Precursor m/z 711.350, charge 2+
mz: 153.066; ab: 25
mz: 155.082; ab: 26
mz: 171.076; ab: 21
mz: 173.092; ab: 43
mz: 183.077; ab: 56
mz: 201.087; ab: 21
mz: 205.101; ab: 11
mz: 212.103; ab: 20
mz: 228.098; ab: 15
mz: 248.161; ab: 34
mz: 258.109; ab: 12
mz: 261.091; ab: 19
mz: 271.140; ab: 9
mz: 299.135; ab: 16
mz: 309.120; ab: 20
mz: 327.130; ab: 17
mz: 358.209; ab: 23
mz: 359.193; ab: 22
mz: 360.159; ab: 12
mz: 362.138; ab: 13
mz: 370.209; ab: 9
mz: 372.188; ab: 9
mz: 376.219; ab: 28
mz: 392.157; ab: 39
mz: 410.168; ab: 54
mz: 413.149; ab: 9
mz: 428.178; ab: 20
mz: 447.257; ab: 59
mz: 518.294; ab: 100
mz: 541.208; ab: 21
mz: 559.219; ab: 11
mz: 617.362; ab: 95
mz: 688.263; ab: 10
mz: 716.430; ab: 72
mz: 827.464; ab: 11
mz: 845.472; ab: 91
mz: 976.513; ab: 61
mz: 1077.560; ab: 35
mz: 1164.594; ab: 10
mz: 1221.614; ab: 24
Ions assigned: 173.092 a2+, 183.077 b2-H2O+, 201.087 b2+, 248.161 y2+, 258.109 b3+, 271.140 internal AAQ, 358.209 y3-H2O+, 359.193 y3-NH3+, 370.209 internal VAAQ, 372.188 internal AAQT, 376.219 y3+, 447.257 y4+, 518.294 y5+, 617.362 y6+, 688.263 b7-H2O+, 716.430 y7+, 1164.594 y11+, 1221.614 y12+
Leading candidate: EAGTTMDVVAAQTK
ID confidence: 0.99
Elemental formula: C58H100N16O23S | Intensity explained: 53% | Observed mass: 1420.685 Da

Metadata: Enzyme used for proteolysis: trypsin. Instrument used: Orbitrap Fusion. Fragmentation used: HCD.